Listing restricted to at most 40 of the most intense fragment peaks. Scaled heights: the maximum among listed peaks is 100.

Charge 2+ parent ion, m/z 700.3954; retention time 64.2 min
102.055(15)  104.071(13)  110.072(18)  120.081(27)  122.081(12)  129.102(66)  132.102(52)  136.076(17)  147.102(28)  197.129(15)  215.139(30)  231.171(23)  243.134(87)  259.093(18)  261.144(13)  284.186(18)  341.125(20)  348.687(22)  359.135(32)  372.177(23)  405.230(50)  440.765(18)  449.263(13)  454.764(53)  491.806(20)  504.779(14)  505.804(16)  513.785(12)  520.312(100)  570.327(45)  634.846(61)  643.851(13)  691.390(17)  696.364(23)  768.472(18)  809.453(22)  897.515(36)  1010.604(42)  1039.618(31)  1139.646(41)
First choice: LEKRLQEIEEL (confidence 99%)
Modifications: none | Calculated monoisotopic mass: 1398.7718 Da | Mass error: +3.1 ppm | Share of listed intensity explained: 45% | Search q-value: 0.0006 | Source protein: SRSF protein kinase 2 (SRPK2, P78362) | Precursor neutral mass: 1398.776 Da
Annotation: immonium E (102.055) | y1 (132.102) | a2 (215.139) | b2 (243.134) | int EE (259.093) | y2 (261.144) | y3-18 (372.177) | b7^2 (449.263) | b8^2 (505.804) | b9^2 (570.327) | b10^2 (634.846) | y10^2 (643.851) | prec-18^2 (691.390) | b6 (768.472) | b7 (897.515) | b8 (1010.604) | b9 (1139.646)

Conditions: The specimen is from Homo sapiens. Experimental condition: strain: HMy2.C1R transfected with HLA-B*40:02; material: B lymphoblastoid cells; extract: HLA class I-bound peptides (W6/32 immunoaffinity, acid elution). The workflow contained no protease digestion step. Recorded with HCD fragmentation (instrument: Q Exactive).